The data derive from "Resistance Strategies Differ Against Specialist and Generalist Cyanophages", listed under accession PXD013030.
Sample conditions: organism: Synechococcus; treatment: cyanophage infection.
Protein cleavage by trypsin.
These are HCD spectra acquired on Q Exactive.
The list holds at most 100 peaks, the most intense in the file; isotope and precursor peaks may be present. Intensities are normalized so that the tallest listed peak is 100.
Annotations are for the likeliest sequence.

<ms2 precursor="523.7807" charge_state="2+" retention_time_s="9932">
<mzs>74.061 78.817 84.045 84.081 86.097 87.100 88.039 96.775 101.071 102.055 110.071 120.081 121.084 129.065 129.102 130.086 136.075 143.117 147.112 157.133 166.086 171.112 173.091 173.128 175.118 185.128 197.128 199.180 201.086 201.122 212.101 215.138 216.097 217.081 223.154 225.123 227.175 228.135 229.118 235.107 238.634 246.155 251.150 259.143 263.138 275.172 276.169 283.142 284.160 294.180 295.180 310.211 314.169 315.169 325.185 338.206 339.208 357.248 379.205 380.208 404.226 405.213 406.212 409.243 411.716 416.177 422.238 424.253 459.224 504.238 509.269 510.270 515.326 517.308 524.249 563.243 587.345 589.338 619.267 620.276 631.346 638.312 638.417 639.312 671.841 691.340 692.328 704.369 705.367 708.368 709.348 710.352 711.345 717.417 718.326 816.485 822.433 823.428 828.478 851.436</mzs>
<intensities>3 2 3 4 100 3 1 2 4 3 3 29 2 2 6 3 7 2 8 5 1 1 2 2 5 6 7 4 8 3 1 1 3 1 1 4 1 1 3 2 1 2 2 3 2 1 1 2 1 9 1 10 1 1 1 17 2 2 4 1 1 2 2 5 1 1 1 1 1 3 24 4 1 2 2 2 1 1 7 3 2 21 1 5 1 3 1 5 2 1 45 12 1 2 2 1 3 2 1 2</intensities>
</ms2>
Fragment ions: imm(L/I) (86.097), y6 (709.348), imm(F) (120.081), y4 (509.269), y5 (638.312), b3 (338.206), y6 iso1 (710.352), a3 (310.211), y2 (294.180), int AE (201.086), y1 (147.112), a2 (197.128), int LA (185.128), y1-H2O (129.102), int LA-CO (157.133), b4 (409.243), y5 iso1 (639.312), y4 iso1 (510.270), imm(K-NH3) (84.081), int IL-CO (199.180), b2 (225.123), imm(Q) (101.071), imm(L/I) iso1 (87.100), y1-NH3 (130.086), a1 (84.045), y7 (822.433), int SQ (216.097), y6-H2O (691.340), imm(E) (102.055), int AE-CO (173.091), b3 iso1 (339.208), y3-NH3 (405.213), imm(F) iso1 (121.084), y6-NH3 (692.328), y7++ (411.716), int IL (227.175), int ES (217.081), y2-H2O (276.169), y3 (422.238), int AESQ (416.177), int LAE (314.169), y3-H2O (404.226)
Call: (pyro)-QILAESQFK - favoured
Precursor neutral mass: 1045.547 Da